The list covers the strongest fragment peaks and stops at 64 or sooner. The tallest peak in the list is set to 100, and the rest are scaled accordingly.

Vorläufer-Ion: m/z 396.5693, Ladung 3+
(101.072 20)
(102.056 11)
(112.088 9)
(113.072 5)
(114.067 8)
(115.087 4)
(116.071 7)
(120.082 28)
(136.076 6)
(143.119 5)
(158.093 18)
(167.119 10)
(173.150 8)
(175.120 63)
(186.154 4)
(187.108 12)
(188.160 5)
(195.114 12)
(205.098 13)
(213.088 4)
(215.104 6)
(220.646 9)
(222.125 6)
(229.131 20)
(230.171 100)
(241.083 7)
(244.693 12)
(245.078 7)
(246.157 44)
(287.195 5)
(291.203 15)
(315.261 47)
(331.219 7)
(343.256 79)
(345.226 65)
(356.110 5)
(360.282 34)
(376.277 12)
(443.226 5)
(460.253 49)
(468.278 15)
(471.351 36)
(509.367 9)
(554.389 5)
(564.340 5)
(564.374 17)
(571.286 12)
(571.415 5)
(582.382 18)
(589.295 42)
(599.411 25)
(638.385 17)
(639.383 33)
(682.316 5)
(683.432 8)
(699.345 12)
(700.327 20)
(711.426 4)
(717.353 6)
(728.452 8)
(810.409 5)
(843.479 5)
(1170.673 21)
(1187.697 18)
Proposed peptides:
#1 LK(+229.16)QEDVAR, probability 99%
Modified residues: a TMT 6/10/11-plex tag on K2; Monoisotopic mass: 1186.6873 Da; Precursor mass error: -1.0 ppm; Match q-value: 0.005; Species: Cupriavidus necator; Observed mass: 1186.686 Da; Stretches of unproven order: L1-K2
Fragment ions: 101.072 imm. Q; 102.056 imm. E; 112.088 imm. R-NH3; 158.093 y1-NH3; 175.120 y1; 187.108 internal DV-CO; 215.104 internal DV; 229.131 y2-NH3; 230.171 whole tag; 245.078 internal ED; 246.157 y2; 291.203 b3-H2O++; 345.226 y3; 443.226 y4-NH3; 460.253 y4; 471.351 b2; 571.286 y5-H2O; 571.415 a3; 582.382 b3-NH3; 589.295 y5; 599.411 b3; 699.345 y6-H2O; 700.327 y6-NH3; 711.426 b4-NH3; 717.353 y6; 728.452 b4; 843.479 b5; 1187.697 precursor

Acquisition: The sample under study is from Cupriavidus necator H16. Conditions of this sample: strain: H16; material: cells. Proteolysis was carried out with trypsin. Instrument of acquisition: Q Exactive. Multiply charged fragments may be listed at their singly charged m/z, since the data were charge-deconvoluted.